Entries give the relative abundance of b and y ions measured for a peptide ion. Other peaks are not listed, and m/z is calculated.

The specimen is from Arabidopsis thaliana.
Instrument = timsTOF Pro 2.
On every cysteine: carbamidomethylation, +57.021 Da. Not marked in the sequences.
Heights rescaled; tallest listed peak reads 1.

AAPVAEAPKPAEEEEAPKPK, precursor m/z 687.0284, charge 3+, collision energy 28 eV
	m/z=240.134 | abundance=0.89 | assignment=b3
	m/z=339.203 | abundance=0.84 | assignment=b4
	m/z=410.240 | abundance=1.00 | assignment=b5
	m/z=469.313 | abundance=0.64 | assignment=y4
	m/z=539.282 | abundance=0.96 | assignment=b6
	m/z=540.350 | abundance=0.47 | assignment=y5
	m/z=610.320 | abundance=0.97 | assignment=b7
	m/z=798.436 | abundance=0.63 | assignment=y7
	m/z=825.423 | abundance=0.74 | assignment=y15++
	m/z=835.467 | abundance=0.66 | assignment=b9
	m/z=860.941 | abundance=0.50 | assignment=y16++
	m/z=910.475 | abundance=0.98 | assignment=y17++
	m/z=959.002 | abundance=0.57 | assignment=y18++
	m/z=1056.521 | abundance=0.50 | assignment=y9
	m/z=1224.611 | abundance=0.66 | assignment=y11

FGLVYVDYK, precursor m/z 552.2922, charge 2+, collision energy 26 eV
	m/z=310.176 | abundance=0.82 | assignment=y2
	m/z=318.181 | abundance=0.54 | assignment=b3
	m/z=524.271 | abundance=0.59 | assignment=y4
	m/z=687.335 | abundance=0.24 | assignment=y5
	m/z=786.403 | abundance=1.00 | assignment=y6
	m/z=899.487 | abundance=0.67 | assignment=y7
	m/z=956.509 | abundance=0.44 | assignment=y8

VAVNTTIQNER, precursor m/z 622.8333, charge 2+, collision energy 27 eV
	m/z=418.204 | abundance=0.45 | assignment=y3
	m/z=485.272 | abundance=0.38 | assignment=b5
	m/z=546.263 | abundance=0.49 | assignment=y4
	m/z=659.347 | abundance=1.00 | assignment=y5
	m/z=699.404 | abundance=0.40 | assignment=b7
	m/z=760.395 | abundance=0.20 | assignment=y6
	m/z=861.442 | abundance=0.65 | assignment=y7
	m/z=975.485 | abundance=0.45 | assignment=y8
	m/z=1074.554 | abundance=0.42 | assignment=y9
	m/z=1145.591 | abundance=0.12 | assignment=y10

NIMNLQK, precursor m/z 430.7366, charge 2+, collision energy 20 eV
	m/z=275.171 | abundance=0.46 | assignment=y2
	m/z=359.175 | abundance=0.34 | assignment=b3
	m/z=388.255 | abundance=0.44 | assignment=y3
	m/z=473.218 | abundance=0.28 | assignment=b4
	m/z=502.298 | abundance=0.32 | assignment=y4
	m/z=633.339 | abundance=1.00 | assignment=y5
	m/z=746.423 | abundance=0.44 | assignment=y6

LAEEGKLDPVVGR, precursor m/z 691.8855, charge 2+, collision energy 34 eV
	m/z=314.171 | abundance=0.64 | assignment=b3
	m/z=331.209 | abundance=0.36 | assignment=y3
	m/z=430.277 | abundance=0.04 | assignment=y4
	m/z=443.214 | abundance=0.53 | assignment=b4
	m/z=527.330 | abundance=1.00 | assignment=y5
	m/z=642.357 | abundance=0.22 | assignment=y6
	m/z=755.441 | abundance=0.41 | assignment=y7
	m/z=856.441 | abundance=0.48 | assignment=b8
	m/z=883.536 | abundance=0.05 | assignment=y8
	m/z=940.557 | abundance=0.24 | assignment=y9
	m/z=1069.600 | abundance=0.30 | assignment=y10
	m/z=1151.631 | abundance=0.68 | assignment=b11
	m/z=1198.643 | abundance=0.28 | assignment=y11
	m/z=1269.680 | abundance=0.27 | assignment=y12

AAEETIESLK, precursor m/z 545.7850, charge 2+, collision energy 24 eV
	m/z=272.124 | abundance=0.93 | assignment=b3
	m/z=347.229 | abundance=0.61 | assignment=y3
	m/z=476.271 | abundance=0.78 | assignment=y4
	m/z=589.356 | abundance=0.31 | assignment=y5
	m/z=615.298 | abundance=1.00 | assignment=b6
	m/z=690.403 | abundance=0.55 | assignment=y6
	m/z=819.446 | abundance=0.86 | assignment=y7
	m/z=948.488 | abundance=0.55 | assignment=y8
	m/z=1019.526 | abundance=0.78 | assignment=y9

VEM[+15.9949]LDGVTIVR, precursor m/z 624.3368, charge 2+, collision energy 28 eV
	m/z=229.118 | abundance=1.00 | assignment=b2
	m/z=488.319 | abundance=0.91 | assignment=y4
	m/z=489.238 | abundance=0.50 | assignment=b4
	m/z=604.265 | abundance=0.42 | assignment=b5
	m/z=644.409 | abundance=0.91 | assignment=y6
	m/z=759.436 | abundance=0.66 | assignment=y7
	m/z=760.355 | abundance=0.59 | assignment=b7
	m/z=861.402 | abundance=0.60 | assignment=b8
	m/z=872.520 | abundance=0.60 | assignment=y8
	m/z=1019.555 | abundance=0.69 | assignment=y9